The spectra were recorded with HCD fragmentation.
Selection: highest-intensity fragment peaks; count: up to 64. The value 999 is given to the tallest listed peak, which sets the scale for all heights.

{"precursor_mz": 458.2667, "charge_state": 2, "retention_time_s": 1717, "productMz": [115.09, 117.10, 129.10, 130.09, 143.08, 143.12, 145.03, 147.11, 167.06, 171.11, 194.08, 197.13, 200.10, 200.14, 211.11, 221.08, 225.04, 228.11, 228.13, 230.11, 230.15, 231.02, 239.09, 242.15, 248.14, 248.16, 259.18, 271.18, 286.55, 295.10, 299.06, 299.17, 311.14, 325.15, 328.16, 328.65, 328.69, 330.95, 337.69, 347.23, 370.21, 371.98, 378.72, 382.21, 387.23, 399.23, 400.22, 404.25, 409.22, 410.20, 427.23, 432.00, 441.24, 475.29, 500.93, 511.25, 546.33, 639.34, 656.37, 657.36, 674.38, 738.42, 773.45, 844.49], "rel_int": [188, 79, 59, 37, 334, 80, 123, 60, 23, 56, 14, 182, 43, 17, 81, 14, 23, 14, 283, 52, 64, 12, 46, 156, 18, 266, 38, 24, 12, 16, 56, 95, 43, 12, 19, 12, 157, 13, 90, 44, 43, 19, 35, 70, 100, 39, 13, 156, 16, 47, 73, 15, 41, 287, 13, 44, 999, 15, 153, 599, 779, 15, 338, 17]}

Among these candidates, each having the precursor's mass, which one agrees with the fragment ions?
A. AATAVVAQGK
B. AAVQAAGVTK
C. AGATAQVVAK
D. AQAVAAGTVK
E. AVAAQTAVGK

The peptide is AAVQAAGVTK (B).

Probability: 0.99
Marked peaks:
a2: 115.09
y1-H2O: 129.10
y1-NH3: 130.09
b2: 143.08
internal AV-CO: 143.12
y1: 147.11
internal AV: 171.11
internal QA: 200.10
internal VQ-CO: 200.14
internal VQ: 228.13
y2-H2O: 230.15
b3: 242.15
y2: 248.16
internal AVQ: 299.17
internal QAAG: 328.16
y7-H2O++: 328.69
y7++: 337.69
y3: 347.23
b4: 370.21
y8-NH3++: 378.72
y8++: 387.23
y4: 404.25
b5: 441.24
y5: 475.29
y6: 546.33
y7-H2O: 656.37
y7-NH3: 657.36
y7: 674.38
y8: 773.45
y9: 844.49